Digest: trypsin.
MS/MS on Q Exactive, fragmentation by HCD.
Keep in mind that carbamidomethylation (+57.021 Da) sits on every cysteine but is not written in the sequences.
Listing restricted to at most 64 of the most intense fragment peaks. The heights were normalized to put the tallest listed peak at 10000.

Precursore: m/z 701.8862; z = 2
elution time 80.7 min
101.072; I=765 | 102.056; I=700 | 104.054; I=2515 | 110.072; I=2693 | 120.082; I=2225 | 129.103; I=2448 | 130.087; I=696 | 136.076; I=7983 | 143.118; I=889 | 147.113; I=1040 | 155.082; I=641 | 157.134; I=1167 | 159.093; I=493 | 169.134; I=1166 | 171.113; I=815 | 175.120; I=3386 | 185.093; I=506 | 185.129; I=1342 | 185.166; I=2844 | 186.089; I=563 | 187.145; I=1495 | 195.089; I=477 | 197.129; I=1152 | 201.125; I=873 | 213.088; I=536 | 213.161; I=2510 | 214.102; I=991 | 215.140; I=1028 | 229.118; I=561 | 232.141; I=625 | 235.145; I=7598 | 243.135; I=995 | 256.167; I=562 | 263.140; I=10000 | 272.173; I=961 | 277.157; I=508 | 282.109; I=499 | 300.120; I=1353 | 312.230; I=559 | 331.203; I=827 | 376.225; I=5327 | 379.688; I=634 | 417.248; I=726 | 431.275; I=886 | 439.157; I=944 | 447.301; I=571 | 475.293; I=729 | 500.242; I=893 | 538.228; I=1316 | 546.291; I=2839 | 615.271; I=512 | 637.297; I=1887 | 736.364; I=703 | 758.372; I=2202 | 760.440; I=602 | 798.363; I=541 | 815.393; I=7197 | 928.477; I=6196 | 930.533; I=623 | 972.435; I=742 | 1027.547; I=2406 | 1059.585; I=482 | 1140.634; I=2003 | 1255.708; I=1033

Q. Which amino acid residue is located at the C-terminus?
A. That is arginine (R).

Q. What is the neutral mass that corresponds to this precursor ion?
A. 1401.758 Da, i.e. (m/z − 1.00728) × 2.

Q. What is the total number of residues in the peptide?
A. It has 12 residues.

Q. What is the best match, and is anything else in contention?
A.
  YVLVLGPDELER | secure, 99%

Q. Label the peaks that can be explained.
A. y1+ 175.120; y3+ 417.248; y4+ 546.291; y6+ 758.372; y6++ 379.688; y7+ 815.393; y8+ 928.477; y9+ 1027.547; y10+ 1140.634; b2+ 263.140; b3+ 376.225; b4+ 475.293; y7-NH3+ 798.363; a2+ 235.145; a4+ 447.301; internal LG-CO 143.118; internal GP 155.082; internal LG 171.113; internal PD-CO 185.093; internal VL-CO 185.166; internal PD 213.088; internal VL 213.161; internal EL-CO 215.140; internal EL 243.135; internal VLV 312.230; immonium E 102.056; immonium Y 136.076

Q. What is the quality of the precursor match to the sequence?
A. Using the theoretical m/z of 701.8825, one obtains an error of +5.3 ppm.

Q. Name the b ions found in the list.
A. b2, b3 and b4.

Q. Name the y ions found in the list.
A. y1, y3, y4, y6, y7, y8, y9 and y10.

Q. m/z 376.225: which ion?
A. It is b3+ at m/z 376.225: the first 3 residues (YVL), charge 1+.